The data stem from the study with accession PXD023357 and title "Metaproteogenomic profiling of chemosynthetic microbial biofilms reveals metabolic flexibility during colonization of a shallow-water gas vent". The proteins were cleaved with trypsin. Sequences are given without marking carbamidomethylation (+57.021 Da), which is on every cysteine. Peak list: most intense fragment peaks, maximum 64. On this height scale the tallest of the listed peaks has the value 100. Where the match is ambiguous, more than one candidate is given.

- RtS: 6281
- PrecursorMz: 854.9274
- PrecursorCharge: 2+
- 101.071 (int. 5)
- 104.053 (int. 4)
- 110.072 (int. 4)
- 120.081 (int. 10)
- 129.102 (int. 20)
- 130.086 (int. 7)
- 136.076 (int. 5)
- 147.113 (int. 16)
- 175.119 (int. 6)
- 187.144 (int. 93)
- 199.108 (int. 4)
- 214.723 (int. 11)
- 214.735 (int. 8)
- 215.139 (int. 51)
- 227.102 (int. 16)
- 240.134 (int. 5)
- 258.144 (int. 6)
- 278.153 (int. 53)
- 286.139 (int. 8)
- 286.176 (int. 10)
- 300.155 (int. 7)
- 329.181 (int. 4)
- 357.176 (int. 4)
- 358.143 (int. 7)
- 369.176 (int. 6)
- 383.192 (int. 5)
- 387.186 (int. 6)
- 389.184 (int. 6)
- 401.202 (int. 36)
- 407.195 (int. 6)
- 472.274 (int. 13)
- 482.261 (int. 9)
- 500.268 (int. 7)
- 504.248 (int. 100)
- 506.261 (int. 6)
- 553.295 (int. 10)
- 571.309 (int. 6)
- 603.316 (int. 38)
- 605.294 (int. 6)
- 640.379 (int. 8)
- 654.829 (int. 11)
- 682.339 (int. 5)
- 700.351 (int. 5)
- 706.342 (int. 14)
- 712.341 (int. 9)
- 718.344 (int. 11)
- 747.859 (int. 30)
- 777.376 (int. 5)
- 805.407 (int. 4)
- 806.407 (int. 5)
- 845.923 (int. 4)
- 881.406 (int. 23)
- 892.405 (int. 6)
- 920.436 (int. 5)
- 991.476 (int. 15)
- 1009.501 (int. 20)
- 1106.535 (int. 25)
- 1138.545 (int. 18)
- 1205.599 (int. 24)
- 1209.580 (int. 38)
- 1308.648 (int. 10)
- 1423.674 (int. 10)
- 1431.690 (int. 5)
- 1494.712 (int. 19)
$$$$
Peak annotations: -
First choice: unknown